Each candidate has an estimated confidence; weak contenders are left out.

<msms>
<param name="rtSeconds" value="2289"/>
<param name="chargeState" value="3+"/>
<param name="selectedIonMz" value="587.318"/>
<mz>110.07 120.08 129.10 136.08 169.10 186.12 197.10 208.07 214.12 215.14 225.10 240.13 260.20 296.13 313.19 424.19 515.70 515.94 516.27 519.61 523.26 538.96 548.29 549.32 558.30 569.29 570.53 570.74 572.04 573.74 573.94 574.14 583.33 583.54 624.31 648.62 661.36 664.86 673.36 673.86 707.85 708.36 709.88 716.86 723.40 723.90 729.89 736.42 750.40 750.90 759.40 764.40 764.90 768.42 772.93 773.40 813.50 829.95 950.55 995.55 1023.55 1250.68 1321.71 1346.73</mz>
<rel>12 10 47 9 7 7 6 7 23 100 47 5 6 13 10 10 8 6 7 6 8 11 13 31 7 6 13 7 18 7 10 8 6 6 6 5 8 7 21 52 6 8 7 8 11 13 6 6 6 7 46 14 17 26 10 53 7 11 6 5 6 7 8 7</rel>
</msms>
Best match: SHAQVTWHKRGGSLPV
Posterior probability: 0.99
PTMs: none; Chemical formula: C78H122N26O21; Intensity explained: 41%; Bonds covered: 10 of 15; Protein match: Basement membrane-specific heparan sulfate proteoglycan core protein (HSPG2, P98160); Position in protein: 2368-2383; Species: Homo sapiens; Residues the ladder does not order: K9-S13, P15-V16
Annotation: y2 (215.14), b14(2+) (773.40), b2 (225.10), y14(2+) (768.42), b14-H2O(2+) 13C (764.90), b14-H2O(2+) (764.40), y13-H2O(2+) (723.90), b3 (296.13), immonium H (110.07), b4 (424.19), b13(2+) (716.86), b13-H2O(2+) 13C (708.36), b5 (523.26), y15(3+) (558.30), y8 (813.50), b6 (624.31), b13-H2O(2+) (707.85), a2 (197.10), y9 (950.55)

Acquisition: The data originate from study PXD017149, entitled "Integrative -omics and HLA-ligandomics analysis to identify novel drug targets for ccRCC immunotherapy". Taxonomy: Homo sapiens. Sample conditions: material: tumor tissue; clinical group: clear cell renal cell carcinoma; extract: HLA class II peptides (Tü39 and L243 immunoprecipitation). The samples were not digested with a protease. Tandem mass spectra were obtained on LTQ Orbitrap by means of HCD fragmentation.